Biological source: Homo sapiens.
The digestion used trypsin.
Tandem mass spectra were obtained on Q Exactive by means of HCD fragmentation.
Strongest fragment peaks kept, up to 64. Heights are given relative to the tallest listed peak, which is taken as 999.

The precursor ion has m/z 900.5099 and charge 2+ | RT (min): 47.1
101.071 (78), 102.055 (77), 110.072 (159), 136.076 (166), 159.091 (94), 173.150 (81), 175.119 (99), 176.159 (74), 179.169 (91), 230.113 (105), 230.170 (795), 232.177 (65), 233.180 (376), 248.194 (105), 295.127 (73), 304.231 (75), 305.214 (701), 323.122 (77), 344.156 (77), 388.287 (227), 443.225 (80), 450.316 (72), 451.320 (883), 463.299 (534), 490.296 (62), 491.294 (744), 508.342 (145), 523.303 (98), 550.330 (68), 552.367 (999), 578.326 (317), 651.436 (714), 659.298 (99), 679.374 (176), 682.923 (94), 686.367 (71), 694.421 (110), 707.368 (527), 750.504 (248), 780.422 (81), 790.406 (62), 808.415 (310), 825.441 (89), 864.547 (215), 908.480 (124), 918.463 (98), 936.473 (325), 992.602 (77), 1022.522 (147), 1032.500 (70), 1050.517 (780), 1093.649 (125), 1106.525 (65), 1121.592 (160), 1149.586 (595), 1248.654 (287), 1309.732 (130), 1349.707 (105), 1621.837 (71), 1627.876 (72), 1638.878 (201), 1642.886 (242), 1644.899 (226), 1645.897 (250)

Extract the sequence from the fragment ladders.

The precursor ion at m/z 900.5099 carries charge 2+, so its neutral mass is 1799.005 Da.

y series from the C-terminal end, starting value H2O + H+ (19.018):
y1 451.320: +432.302 = K(+304.21)
y2 552.367: +101.047 = T
y3 651.436: +99.069 = V
y4 750.504: +99.068 = V
y5 864.547: +114.043 = N
y6 992.602: +128.055 = Q
y7 1093.649: +101.047 = T
y9 1309.732: +216.083 = a gap that fits D + T, or E + S (order open)
Gap from the last y ion to MH+: 490.28 = W with the terminal +304.21

Reading the b ions from the N-terminus, with a proton (1.007) as the start:
b1 491.294: +490.287 = W with the terminal +304.21
b2 578.326: +87.032 = S
b3 707.368: +129.042 = E
b4 808.415: +101.047 = T
b5 936.473: +128.058 = Q
b6 1050.517: +114.044 = N
b7 1149.586: +99.069 = V
b8 1248.654: +99.068 = V
b9 1349.707: +101.053 = T
The gap from the last b ion to the whole peptide (MH+, less water) is 432.29, which corresponds to K(+304.21)

The matching peptide is (+304.21)-WSETQNVVTK(+304.21); 1799.007 Da is its calculated mass.

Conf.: 0.99
Assignments: y1 (451.320), y2 (552.367), y3 (651.436), y4 (750.504), y5 (864.547), y6 (992.602), y7 (1093.649), y9 (1309.732), b1 (491.294), b2 (578.326), b3 (707.368), b4 (808.415), b5 (936.473), b6 (1050.517), b7 (1149.586), b8 (1248.654), b9 (1349.707), b4-H2O (790.406), b5-H2O (918.463), b6-H2O (1032.500), a1 (463.299), a2 (550.330), a3 (679.374), a4 (780.422), a5 (908.480), a6 (1022.522), a7 (1121.592), internal TQ (230.113), internal TQN (344.156), internal TQNV (443.225), imm. Q (101.071), imm. E (102.055), imm. W (159.091), intact tag (305.214)